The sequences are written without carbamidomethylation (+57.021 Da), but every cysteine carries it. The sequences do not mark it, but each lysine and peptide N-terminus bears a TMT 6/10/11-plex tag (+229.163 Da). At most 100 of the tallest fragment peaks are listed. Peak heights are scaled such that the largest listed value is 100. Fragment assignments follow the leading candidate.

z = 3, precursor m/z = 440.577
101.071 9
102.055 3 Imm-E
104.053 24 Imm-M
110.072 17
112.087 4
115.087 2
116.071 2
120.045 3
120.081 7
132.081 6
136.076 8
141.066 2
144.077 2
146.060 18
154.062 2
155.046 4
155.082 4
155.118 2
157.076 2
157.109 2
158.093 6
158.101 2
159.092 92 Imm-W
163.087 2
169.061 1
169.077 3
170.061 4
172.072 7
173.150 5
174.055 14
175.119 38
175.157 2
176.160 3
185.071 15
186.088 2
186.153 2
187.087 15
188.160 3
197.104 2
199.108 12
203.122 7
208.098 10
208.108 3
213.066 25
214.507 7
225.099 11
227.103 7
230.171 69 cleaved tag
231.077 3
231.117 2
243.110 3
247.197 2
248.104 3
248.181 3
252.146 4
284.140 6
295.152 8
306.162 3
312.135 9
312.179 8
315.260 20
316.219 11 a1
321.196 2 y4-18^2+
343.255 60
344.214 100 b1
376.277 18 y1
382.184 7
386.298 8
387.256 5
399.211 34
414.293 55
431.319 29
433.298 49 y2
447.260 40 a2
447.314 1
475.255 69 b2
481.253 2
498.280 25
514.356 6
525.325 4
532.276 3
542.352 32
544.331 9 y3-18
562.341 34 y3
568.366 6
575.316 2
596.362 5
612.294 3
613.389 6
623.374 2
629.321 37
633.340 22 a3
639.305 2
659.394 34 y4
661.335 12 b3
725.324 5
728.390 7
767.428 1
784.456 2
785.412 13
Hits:
1. NMWPEGK (98%)
Calculated mass: 1318.7109 Da; Explained intensity: 44%; Backbone bonds with an ion: 6 of 6; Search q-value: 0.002; Protein: Unconventional myosin-Id (MYO1D, O94832)

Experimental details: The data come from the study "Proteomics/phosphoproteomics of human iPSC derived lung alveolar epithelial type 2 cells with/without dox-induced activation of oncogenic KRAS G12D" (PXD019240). In terms of species, the sample is from Homo sapiens. Experimental condition: strain: iPSC line with NKX2-1 GFP and SFTPC tdTomato reporters; material: iPSC-derived alveolar epithelial type 2 cells; genotype: doxycycline-inducible KRAS G12D in AAVS1; extract: whole proteome; tmt mix: doxycycline vs vehicle. Digestion of the proteins employed trypsin. Instrument used: Q Exactive HF-X. Fragment m/z values are singly charged equivalents where a charge could be assigned, and as recorded otherwise.